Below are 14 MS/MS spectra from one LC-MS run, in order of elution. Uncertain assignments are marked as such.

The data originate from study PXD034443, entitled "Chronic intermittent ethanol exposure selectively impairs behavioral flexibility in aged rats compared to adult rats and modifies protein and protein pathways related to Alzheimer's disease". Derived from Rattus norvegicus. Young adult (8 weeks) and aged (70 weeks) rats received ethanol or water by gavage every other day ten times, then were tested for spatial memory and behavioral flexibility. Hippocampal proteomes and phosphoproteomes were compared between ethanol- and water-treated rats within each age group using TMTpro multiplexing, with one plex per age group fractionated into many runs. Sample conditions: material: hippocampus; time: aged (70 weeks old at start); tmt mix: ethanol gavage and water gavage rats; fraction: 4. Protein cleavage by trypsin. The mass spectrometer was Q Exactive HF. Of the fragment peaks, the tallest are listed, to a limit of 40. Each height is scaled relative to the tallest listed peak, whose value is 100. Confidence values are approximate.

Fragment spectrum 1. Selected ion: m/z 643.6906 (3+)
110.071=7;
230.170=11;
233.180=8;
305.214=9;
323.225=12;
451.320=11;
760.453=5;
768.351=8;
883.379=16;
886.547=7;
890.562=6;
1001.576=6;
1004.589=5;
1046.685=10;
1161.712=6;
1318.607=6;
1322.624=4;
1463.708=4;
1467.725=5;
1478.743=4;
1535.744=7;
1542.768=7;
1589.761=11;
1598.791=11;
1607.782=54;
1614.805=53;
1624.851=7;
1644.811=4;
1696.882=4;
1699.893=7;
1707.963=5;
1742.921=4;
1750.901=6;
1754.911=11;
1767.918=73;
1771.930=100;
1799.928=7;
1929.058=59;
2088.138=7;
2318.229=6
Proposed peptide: (tmtpro)-TC(cam)SDDYK(tmtpro)K(tmtpro)
Est. probability: 90%
Molecular formula: C65[13C]21H140N14[15N]6O26S
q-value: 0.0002
Measured neutral mass: 1928.050 Da
Marked peaks: intact tag 305.214, y1 451.320, b4 768.351, b5 883.379, y3 1046.685, y4 1161.712, b7 1478.743, precursor 1929.058

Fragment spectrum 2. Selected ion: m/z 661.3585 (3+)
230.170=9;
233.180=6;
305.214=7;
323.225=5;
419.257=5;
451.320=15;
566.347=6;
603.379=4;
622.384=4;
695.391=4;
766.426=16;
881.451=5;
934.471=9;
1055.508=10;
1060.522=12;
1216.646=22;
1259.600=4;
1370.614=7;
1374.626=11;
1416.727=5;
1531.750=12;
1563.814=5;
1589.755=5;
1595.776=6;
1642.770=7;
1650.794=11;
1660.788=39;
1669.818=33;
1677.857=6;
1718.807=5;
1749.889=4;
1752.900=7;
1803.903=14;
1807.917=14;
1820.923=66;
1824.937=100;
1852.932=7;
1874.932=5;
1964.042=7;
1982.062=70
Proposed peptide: no peptide assigned
Measured neutral mass: 1981.054 Da

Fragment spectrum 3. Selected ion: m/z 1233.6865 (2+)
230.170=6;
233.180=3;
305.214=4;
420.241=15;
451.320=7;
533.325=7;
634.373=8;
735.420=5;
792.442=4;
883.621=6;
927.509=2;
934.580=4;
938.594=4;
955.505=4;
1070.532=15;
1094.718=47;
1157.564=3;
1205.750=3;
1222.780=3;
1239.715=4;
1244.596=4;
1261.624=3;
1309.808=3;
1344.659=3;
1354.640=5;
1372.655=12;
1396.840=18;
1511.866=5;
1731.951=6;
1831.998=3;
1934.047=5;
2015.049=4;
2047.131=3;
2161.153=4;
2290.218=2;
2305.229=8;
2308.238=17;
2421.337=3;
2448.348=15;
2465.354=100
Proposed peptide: (tmtpro)-DITTGYDSSQPNK(tmtpro)K(tmtpro)
Est. probability: 99%
Molecular formula: C89[13C]21H179N21[15N]6O35
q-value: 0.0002
Measured neutral mass: 2465.358 Da
Marked peaks: intact tag 305.214, b1 420.241, y1 451.320, b2 533.325, b3 634.373, b4 735.420, b5 792.442, y2 883.621, a6 927.509, b6 955.505, b7 1070.532, y4 1094.718, b8 1157.564, y5-17 1205.750, y5 1222.780, b9 1244.596, y6 1309.808, a10 1344.659, b10-18 1354.640, b10 1372.655, y7 1396.840, y8 1511.866, y10 1731.951, y12 1934.047, y13 2047.131

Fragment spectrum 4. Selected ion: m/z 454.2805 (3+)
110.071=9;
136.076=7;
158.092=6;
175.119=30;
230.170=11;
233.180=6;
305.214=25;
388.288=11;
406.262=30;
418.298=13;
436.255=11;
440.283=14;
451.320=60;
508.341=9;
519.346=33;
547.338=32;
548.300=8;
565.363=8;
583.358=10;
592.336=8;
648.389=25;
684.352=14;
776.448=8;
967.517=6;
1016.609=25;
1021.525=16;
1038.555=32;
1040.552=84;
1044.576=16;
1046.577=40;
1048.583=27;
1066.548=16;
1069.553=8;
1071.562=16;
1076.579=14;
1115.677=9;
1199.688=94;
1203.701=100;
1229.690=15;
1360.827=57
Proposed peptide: unidentified
Measured neutral mass: 1359.820 Da

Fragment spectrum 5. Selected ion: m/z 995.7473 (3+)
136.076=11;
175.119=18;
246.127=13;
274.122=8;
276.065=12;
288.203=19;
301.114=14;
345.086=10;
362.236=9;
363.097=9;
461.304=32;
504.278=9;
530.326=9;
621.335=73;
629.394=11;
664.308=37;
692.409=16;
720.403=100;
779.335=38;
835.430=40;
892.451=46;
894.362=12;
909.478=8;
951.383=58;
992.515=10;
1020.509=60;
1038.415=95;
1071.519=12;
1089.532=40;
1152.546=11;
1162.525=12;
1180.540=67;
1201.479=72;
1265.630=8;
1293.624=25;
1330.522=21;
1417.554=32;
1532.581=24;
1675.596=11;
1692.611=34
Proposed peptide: (tmtpro)-GVC(cam)VDGQC(cam)IC(cam)DSEYSGDDC(cam)SELR
Est. probability: 99%
Molecular formula: C111[13C]7H186N32[15N]2O48S4
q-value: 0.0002
Source protein: Tenascin-R (Tnr, Q05546)
Measured neutral mass: 2984.220 Da
Marked peaks: imm. Y 136.076, y1 175.119, internal-C(cam)I-28 246.127, internal-C(cam)I 274.122, internal-C(cam)D 276.065, y2 288.203, internal-DGQ 301.114, internal-C(cam)DS-18 345.086, b1 362.236, internal-C(cam)DS 363.097, b2 461.304, y4 504.278, b3 621.335, y5 664.308, a4 692.409, b4 720.403, y6 779.335, b5 835.430, b6 892.451, y7 894.362, y8 951.383, a7 992.515, b7 1020.509, y9 1038.415, a8 1152.546, b8-18 1162.525, b8 1180.540, y10 1201.479, a9 1265.630, b9 1293.624, y11 1330.522, y12 1417.554, y13 1532.581, y14-17 1675.596, y14 1692.611

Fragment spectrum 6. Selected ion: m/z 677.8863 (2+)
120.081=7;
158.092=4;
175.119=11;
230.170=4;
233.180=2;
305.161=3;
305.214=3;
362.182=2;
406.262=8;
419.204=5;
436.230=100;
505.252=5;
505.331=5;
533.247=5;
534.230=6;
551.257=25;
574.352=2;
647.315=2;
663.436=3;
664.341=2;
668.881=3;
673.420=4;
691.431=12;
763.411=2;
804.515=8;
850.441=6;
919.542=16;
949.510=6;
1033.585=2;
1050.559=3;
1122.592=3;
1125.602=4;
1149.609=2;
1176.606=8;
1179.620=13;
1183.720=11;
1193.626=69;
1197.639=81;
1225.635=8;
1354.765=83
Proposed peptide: no peptide assigned
Measured neutral mass: 1353.758 Da

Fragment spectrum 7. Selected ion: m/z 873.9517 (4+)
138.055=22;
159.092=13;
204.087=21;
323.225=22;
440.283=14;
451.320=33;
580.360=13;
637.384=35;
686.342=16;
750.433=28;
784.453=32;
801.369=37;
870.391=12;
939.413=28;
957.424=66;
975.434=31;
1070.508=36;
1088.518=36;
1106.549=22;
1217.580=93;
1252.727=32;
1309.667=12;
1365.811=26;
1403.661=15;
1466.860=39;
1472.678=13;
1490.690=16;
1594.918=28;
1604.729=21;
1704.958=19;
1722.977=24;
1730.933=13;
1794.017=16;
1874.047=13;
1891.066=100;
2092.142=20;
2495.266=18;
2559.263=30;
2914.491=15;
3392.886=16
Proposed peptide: none found
Measured neutral mass: 3491.778 Da

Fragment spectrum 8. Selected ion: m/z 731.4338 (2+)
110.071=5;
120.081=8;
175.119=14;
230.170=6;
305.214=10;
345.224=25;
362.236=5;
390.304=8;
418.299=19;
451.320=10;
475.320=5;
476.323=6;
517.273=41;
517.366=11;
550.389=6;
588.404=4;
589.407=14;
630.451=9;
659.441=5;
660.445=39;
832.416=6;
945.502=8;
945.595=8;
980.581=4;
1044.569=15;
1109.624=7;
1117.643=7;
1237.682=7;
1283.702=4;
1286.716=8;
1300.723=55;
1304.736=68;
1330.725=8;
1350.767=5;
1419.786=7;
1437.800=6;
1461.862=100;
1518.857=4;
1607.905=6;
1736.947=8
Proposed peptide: (tmtpro)-IVLTVDGDAVR
Est. probability: 99%
Molecular formula: C58[13C]7H113N15[15N]2O20
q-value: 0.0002
Measured neutral mass: 1460.853 Da
Marked peaks: y1 175.119, intact tag 305.214, y3 345.224, a1 390.304, b1 418.299, y5 517.273, b2 517.366, b3 630.451, y8 832.416, y9 945.502, b6 945.595, y10 1044.569, b8 1117.643, precursor 1461.862

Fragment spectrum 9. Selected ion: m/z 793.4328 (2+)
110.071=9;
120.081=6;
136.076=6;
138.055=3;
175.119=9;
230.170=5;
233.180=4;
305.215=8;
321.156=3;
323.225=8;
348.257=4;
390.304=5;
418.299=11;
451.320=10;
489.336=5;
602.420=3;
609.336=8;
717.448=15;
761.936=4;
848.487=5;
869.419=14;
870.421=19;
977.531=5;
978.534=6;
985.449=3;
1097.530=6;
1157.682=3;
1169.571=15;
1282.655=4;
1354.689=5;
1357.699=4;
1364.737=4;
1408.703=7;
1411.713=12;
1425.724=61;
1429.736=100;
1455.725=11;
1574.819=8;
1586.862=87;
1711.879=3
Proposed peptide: (tmtpro)-LALDMEISAYR
Est. probability: 99%
Molecular formula: C64[13C]7H117N15[15N]2O21S
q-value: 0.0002
Measured neutral mass: 1584.851 Da
Marked peaks: imm. Y 136.076, y1 175.119, intact tag 305.215, y2-17 321.156, a1 390.304, b1 418.299, b2 489.336, b3 602.420, y5 609.336, b4 717.448, b5 848.487, y7 869.419, b6 977.531, y9 1097.530

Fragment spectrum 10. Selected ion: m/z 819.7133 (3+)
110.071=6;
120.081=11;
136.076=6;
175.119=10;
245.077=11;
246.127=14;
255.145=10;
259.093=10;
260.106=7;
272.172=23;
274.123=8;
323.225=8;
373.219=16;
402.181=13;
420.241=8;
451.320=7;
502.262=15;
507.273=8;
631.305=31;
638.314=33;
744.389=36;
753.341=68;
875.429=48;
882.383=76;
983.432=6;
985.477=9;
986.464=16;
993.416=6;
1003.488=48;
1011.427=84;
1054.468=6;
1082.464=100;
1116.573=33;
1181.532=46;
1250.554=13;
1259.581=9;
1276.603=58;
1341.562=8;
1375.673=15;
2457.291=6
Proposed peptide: (tmtpro)-DSMDEEAVC(cam)LQMLEETPR
Est. probability: 99%
Molecular formula: C94[13C]7H166N24[15N]2O38S3
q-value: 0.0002
Source protein: Sodium/myo-inositol cotransporter (Slc5a3, A0A8I6GM79)
Measured neutral mass: 2456.118 Da
Marked peaks: y1 175.119, internal-DE 245.077, internal-C(cam)L-28 246.127, y2-17 255.145, internal-EE 259.093, internal-VC(cam) 260.106, y2 272.172, internal-C(cam)L 274.123, y3 373.219, internal-C(cam)LQ 402.181, b1 420.241, y4 502.262, b2 507.273, y5 631.305, b3 638.314, y6 744.389, b4 753.341, y7 875.429, b5 882.383, a6 983.432, y8-18 985.477, y8-17 986.464, b6-18 993.416, y8 1003.488, b6 1011.427, a7 1054.468, b7 1082.464, y9 1116.573, b8 1181.532, y10-17 1259.581, y10 1276.603, b9 1341.562, y11 1375.673

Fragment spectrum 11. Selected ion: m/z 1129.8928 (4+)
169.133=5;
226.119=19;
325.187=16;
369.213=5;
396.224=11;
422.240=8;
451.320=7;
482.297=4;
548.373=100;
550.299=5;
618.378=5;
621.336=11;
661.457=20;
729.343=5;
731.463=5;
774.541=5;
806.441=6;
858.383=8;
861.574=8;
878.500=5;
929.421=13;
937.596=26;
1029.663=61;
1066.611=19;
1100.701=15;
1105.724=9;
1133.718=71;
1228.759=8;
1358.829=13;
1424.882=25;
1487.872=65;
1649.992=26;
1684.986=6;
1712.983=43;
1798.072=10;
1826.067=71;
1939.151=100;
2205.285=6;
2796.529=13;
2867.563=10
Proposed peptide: (tmtpro)-EAK(tmtpro)PVPQEPQILPSVSTEQEAPQPVQAPASLLPK(tmtpro)
Est. probability: 99%
Molecular formula: C185[13C]21H338N44[15N]6O61
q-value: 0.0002
Source protein: Similar to human chromosome 1 open reading frame 198 (C19h1orf198, D3ZY47)
Measured neutral mass: 4515.542 Da
Marked peaks: internal-PQ 226.119, internal-VPQ 325.187, internal-PASL 369.213, internal-PVQA 396.224, internal-PVPQ 422.240, y1 451.320, internal-PASLL 482.297, y2 548.373, internal-PQPVQ 550.299, internal-PQPVQA 621.336, y3 661.457, y4 774.541, y5 861.574, b3 937.596, y7 1029.663, y8 1100.701, a5 1105.724, b5 1133.718, y9 1228.759, b7 1358.829, y11 1424.882, b8 1487.872, y13 1649.992, a10 1684.986, b10 1712.983, a11 1798.072, b11 1826.067, b12 1939.151, b15-17 2205.285, b20 2796.529, b21 2867.563

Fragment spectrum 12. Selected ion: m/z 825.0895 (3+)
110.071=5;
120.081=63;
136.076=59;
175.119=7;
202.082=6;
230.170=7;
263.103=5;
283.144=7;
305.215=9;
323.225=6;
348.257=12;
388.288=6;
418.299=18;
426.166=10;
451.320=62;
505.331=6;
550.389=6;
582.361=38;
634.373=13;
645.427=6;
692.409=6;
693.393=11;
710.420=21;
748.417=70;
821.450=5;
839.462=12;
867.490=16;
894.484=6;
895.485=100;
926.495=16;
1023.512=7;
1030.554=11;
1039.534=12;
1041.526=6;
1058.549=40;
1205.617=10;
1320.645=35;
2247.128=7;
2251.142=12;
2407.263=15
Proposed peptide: (tmtpro)-ISENFYFDLNSEQMK(tmtpro)
Est. probability: 99%
Molecular formula: C99[13C]14H171N21[15N]4O34S
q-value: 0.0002
Measured neutral mass: 2472.247 Da
Marked peaks: imm. F 120.081, imm. Y 136.076, internal-NS 202.082, internal-FD 263.103, intact tag 305.215, b1 418.299, internal-YFD 426.166, y1 451.320, b2 505.331, y2 582.361, b3 634.373, y3-18 692.409, y3-17 693.393, y3 710.420, b4 748.417, y4-18 821.450, y4 839.462, a5 867.490, b5 895.485, y5 926.495, y6-17 1023.512, a6 1030.554, b6-17 1041.526, b6 1058.549, b7 1205.617, b8 1320.645

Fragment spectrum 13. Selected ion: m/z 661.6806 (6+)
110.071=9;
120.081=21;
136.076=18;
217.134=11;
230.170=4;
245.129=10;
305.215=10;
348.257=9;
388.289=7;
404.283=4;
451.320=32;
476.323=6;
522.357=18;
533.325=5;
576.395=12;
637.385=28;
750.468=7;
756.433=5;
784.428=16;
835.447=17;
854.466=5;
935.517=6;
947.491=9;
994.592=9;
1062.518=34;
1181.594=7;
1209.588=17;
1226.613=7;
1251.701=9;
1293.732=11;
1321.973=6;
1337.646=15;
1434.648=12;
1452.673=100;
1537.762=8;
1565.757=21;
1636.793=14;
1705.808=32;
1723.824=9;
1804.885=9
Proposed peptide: (tmtpro)-VENHYDFQDIASVVALTQTYATAEPFIDAK(tmtpro)
Est. probability: 99%
Molecular formula: C168[13C]14H276N38[15N]4O56
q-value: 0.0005
Source protein: Synapsin-2 (Syn2, Q63537)
Measured neutral mass: 3964.040 Da
Marked peaks: imm. H 110.071, imm. F 120.081, imm. Y 136.076, internal-PF-28 217.134, internal-PF 245.129, intact tag 305.215, b1 404.283, y1 451.320, y2 522.357, b2 533.325, y3 637.385, y4 750.468, a4 756.433, b4 784.428, b5 947.491, y6 994.592, b6 1062.518, a7 1181.594, b7 1209.588, b8 1337.646, b9 1452.673, a10 1537.762, b10 1565.757, b11 1636.793, b12-18 1705.808, b12 1723.824, b13-18 1804.885

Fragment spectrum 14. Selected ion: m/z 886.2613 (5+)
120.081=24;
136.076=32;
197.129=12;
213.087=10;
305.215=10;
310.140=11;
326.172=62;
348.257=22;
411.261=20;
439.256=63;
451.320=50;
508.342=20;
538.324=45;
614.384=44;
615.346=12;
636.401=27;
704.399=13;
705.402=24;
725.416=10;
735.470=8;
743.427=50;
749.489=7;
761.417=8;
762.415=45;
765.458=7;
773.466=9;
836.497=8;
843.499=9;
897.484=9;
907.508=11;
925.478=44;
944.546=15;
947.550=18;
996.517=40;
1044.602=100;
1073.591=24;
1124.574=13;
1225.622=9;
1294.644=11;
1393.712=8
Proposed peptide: (tmtpro)-FYFYAQTSVGSGSQITEEAITTVDEAGILPPDVGAGK(tmtpro)
Est. probability: 90%
Molecular formula: C187[13C]14H310N42[15N]4O65
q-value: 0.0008
Measured neutral mass: 4426.270 Da
Marked peaks: imm. F 120.081, imm. Y 136.076, internal-PD 213.087, intact tag 305.215, internal-PPD 310.140, y1 451.320, y2 508.342, b2 615.346, y4 636.401, y5 735.470, b3 762.415, a4 897.484, b4 925.478, y7 947.550, b5 996.517, y8 1044.602, b6 1124.574, b7 1225.622, b8-18 1294.644, b9-18 1393.712